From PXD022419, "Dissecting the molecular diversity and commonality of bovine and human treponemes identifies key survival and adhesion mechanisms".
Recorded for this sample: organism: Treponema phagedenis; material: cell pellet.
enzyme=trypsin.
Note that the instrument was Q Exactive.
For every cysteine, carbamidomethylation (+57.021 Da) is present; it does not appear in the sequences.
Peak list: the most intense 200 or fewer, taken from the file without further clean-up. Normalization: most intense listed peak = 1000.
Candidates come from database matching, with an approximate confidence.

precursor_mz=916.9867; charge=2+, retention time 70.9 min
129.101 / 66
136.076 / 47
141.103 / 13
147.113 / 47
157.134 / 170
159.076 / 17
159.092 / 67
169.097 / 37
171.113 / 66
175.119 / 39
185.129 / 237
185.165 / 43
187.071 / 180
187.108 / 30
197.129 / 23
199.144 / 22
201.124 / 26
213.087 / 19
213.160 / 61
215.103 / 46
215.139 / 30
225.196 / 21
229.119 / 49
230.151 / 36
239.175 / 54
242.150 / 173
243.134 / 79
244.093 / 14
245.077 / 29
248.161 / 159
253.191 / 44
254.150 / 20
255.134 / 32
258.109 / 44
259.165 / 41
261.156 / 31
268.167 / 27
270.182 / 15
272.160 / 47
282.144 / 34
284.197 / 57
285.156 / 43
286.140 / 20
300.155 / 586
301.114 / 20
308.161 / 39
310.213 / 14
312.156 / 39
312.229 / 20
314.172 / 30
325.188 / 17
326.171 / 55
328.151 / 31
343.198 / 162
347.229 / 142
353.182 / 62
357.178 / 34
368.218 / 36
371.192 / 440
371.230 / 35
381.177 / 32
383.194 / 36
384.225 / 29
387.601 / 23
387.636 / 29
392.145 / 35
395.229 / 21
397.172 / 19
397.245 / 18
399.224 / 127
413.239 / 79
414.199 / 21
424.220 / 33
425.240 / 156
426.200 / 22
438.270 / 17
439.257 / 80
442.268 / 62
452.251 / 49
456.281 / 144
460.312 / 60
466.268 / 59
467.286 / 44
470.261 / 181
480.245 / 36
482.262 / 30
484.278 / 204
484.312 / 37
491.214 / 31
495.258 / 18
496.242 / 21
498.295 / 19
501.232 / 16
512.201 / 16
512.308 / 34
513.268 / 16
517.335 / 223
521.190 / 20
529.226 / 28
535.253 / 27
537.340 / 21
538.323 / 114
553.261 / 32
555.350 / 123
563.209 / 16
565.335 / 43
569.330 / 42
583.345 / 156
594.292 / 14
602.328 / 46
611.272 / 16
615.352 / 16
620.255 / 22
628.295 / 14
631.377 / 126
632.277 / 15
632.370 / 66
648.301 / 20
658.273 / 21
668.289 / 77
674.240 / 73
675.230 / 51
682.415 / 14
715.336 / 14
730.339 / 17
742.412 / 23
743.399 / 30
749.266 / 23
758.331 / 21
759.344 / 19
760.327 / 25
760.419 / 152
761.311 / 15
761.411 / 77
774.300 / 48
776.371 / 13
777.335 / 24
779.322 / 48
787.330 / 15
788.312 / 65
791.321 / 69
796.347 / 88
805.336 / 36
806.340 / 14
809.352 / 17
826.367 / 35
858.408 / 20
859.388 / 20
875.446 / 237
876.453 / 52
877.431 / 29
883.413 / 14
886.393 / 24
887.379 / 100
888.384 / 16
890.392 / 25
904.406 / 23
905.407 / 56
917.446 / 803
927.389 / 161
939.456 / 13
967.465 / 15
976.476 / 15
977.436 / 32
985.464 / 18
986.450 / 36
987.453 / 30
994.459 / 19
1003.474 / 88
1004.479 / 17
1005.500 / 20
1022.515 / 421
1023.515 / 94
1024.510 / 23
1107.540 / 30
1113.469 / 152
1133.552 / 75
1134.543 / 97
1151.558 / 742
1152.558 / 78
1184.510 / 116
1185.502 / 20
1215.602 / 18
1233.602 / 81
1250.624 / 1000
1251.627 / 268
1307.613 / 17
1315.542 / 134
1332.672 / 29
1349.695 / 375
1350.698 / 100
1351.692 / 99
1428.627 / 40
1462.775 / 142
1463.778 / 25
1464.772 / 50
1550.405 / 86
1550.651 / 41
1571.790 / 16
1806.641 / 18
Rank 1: ALGELVVEFDENGLVTK
Match probability: 99%
Alternative assignments: none in contention
Mods: none
Molecular formula: C82H133N19O28
Theoretical neutral mass: 1831.9567 Da
Backbone bonds with an ion: 15 of 16
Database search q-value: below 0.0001
Ions assigned:
ion	m/z
y1-18	129.101
y1	147.113
a2	157.134
int GE-28	159.076
int LG	171.113
b2	185.129
int LV-28	185.165
int GE	187.071
int VV	199.144
int VT	201.124
int LV	213.160
int EL-28	215.139
int VE	229.119
y2-18	230.151
b3	242.150
int EL	243.134
int EN	244.093
int DE	245.077
y2	248.161
int GLV	270.182
int LGE-18	282.144
int NGL	285.156
int LGE	300.155
int ENG	301.114
int LVV	312.229
a4	343.198
y3	347.229
b4-18	353.182
b4	371.192
int GLVT	371.230
int NGLV	384.225
int EFD	392.145
int GELV	399.224
int LGEL	413.239
int ENGL	414.199
a5	456.281
y4	460.312
b5-18	466.268
b5	484.278
int VEFD	491.214
y5	517.335
int EFDE	521.190
a6	555.350
b6-18	565.335
b6	583.345
y6	631.377
b7	682.415
y7-18	742.412
y7-17	743.399
y7	760.419
y8	875.446
y8+i	876.453
y9	1022.515
y9+i	1023.515
y9+2i	1024.510
y10-18	1133.552
y10	1151.558
y10+i	1152.558
y11-17	1233.602
y11	1250.624
y11+i	1251.627
y12-17	1332.672
y12	1349.695
y12+i	1350.698
y12+2i	1351.692
y13	1462.775
y13+i	1463.778